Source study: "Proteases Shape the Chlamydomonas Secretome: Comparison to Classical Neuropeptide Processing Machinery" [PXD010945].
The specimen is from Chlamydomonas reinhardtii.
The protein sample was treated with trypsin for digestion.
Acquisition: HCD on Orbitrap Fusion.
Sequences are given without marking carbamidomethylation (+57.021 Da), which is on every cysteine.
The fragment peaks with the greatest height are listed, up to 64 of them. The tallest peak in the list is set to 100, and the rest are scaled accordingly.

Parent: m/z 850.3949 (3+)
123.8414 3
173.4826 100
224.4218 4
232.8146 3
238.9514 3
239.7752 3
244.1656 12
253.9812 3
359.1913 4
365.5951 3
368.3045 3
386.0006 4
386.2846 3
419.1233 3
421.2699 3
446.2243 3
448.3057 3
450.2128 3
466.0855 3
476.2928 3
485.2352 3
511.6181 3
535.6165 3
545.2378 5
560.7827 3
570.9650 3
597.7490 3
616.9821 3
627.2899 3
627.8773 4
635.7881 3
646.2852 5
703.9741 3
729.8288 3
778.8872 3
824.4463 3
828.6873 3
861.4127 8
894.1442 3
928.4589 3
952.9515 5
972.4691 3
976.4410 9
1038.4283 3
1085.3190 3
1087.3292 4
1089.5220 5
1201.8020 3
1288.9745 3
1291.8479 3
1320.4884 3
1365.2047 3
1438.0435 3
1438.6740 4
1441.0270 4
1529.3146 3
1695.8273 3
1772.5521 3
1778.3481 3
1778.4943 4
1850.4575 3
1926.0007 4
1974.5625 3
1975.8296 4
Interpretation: LDQGMTPSQASCALLDACLASDPK - probable
Mods: only the fixed ones
Formula: C104H173N29O39S3
Calculated mass: 2548.1608 Da
Matched intensity: 15%
Cleavages seen: 8 of 23
Organism: Chlamydomonas reinhardtii
Order taken from the database: L1-M5, P7-L14, A17-A20, P23-K24
Interpreted peaks:
m/z 244.1656: y2
m/z 359.1913: y3
m/z 446.2243: y4
m/z 545.2378: b5
m/z 646.2852: b6
m/z 861.4127: y8
m/z 976.4410: y9
m/z 1089.5220: y10